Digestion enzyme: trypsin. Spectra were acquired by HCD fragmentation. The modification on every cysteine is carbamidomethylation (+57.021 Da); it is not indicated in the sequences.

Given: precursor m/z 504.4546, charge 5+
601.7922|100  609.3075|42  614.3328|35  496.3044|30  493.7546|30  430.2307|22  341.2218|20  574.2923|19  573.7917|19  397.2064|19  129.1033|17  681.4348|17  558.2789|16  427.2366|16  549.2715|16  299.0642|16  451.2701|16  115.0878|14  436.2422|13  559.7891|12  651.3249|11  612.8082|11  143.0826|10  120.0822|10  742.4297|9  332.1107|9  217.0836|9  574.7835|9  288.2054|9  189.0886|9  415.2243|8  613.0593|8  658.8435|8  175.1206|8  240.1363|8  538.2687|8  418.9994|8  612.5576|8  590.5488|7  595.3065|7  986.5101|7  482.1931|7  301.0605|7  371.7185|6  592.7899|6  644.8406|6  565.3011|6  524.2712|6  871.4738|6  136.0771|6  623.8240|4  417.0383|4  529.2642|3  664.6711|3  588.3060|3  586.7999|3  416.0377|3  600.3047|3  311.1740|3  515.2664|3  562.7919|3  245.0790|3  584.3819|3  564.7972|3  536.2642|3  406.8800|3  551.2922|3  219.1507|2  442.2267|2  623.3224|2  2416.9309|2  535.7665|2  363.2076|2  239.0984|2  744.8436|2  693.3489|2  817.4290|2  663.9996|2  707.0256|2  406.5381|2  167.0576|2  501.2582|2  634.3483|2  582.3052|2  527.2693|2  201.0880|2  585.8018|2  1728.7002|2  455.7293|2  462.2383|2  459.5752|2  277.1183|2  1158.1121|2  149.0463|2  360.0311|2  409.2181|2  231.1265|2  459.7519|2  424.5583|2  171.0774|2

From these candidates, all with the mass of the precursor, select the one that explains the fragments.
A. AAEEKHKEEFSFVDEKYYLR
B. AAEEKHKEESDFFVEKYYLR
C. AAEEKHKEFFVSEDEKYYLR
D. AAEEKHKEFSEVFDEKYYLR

Chosen: C (AAEEKHKEFFVSEDEKYYLR). For the b and y ions, the match counts are 14 for A, 12 for B, 21 for C and 16 for D.

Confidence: 99%
Peak assignments: a2 = 115.0878 | imm. F = 120.0822 | imm. Y = 136.0771 | b2 = 143.0826 | y1 = 175.1206 | int(SE-CO) = 189.0886 | int(AE) = 201.0880 | int(SE) = 217.0836 | int(ED) = 245.0790 | int(EF) = 277.1183 | y2 = 288.2054 | int(SED) = 332.1107 | y5-NH3++ = 363.2076 | y5++ = 371.7185 | b10+++ = 406.5381 | y6-H2O++ = 427.2366 | y6++ = 436.2422 | y3 = 451.2701 | b8++ = 462.2383 | y7++ = 493.7546 | b5 = 529.2642 | b9++ = 535.7665 | b9++ iso1 = 536.2642 | y8-H2O++ = 549.2715 | y8++ = 558.2789 | y9-H2O++ = 592.7899 | b10-H2O++ = 600.3047 | y9++ = 601.7922 | b10++ = 609.3075 | y4 = 614.3328 | y10++ = 651.3249 | b11++ = 658.8435 | y15+++ = 663.9996 | b12-H2O++ = 693.3489 | y5 = 742.4297 | y6 = 871.4738 | y7 = 986.5101